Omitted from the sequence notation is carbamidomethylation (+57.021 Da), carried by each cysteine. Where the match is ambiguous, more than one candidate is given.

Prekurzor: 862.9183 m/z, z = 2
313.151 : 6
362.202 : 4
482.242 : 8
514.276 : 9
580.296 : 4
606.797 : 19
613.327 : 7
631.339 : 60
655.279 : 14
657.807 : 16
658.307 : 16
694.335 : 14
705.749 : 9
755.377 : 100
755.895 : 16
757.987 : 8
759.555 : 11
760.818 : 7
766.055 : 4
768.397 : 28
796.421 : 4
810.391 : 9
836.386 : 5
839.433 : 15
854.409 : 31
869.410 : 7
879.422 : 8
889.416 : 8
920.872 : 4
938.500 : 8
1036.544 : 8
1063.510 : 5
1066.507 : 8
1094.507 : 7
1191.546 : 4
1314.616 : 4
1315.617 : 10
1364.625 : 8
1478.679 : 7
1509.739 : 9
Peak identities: 362.20 = y_3 +NTK, 631.34 = y_6 +PAT, 768.40 = y_7 +H, 839.43 = y_8 +A, 938.50 = y_9 +V, 606.80 = y_11^2 +CN, 1509.74 = y_14 +PVT, 755.38 = y_14^2, 313.15 = b_3 +SQP, 1094.51 = b_10, 1191.55 = b_11 +P, 613.33 = y_6-H2O, 810.39 = y_15-H2O^2, 655.28 = b_6-H2O, 1066.51 = a_10, 854.41 = precursor-NH3^2
Top candidate: SQPVTCNVAHPATNTK
Estimated confidence: 0.99
Other possibilities: n/a
Modified residues: only the fixed ones
Elemental formula: C71H117N23O25S

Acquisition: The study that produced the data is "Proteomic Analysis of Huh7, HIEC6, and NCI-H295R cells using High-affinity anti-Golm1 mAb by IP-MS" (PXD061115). The sample was obtained from Homo sapiens. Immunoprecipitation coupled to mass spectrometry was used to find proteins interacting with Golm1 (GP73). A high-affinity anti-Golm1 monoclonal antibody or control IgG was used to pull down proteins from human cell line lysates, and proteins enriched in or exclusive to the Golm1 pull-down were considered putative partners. The sample: strain: NCI-H295R; treatment: anti-Golm1 (GP73) antibody pull-down; extract: immunoprecipitation. The enzyme used for digestion was trypsin. MS instrument: Bruker Daltonics timsTOF series.